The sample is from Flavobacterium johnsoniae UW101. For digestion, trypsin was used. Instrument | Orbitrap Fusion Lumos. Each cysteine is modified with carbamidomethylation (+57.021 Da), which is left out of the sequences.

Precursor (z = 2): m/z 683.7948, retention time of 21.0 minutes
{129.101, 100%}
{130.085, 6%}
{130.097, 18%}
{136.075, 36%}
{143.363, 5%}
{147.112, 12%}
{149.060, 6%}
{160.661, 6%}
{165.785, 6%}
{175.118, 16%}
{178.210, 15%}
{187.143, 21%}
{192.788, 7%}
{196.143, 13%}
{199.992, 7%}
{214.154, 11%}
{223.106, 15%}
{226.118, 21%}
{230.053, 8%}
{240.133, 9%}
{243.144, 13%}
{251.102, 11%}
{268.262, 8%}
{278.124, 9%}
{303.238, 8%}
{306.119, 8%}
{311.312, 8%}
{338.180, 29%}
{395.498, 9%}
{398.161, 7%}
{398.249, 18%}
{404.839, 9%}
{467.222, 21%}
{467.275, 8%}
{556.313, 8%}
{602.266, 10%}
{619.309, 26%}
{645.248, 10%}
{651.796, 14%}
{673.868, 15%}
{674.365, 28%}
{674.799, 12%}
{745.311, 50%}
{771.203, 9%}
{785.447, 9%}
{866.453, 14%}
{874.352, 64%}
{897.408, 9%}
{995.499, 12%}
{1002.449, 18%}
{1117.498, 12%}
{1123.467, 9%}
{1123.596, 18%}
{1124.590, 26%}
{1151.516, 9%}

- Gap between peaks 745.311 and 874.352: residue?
  gap=129.041; residue=glutamate (E); residue mass=129.043

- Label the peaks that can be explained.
  y1: 175.12
y2: 338.18
y3: 467.22
y5: 745.31
y6: 874.35
y7: 1002.45
y9 2+: 602.27
b2: 251.10
a2: 223.11
imm(Y): 136.08

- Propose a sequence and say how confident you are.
  YSNKEYDEYR
Est. probability: 0.99

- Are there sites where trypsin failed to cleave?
  The enzyme failed to cut after K4, giving a count of 1.

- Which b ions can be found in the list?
  b2.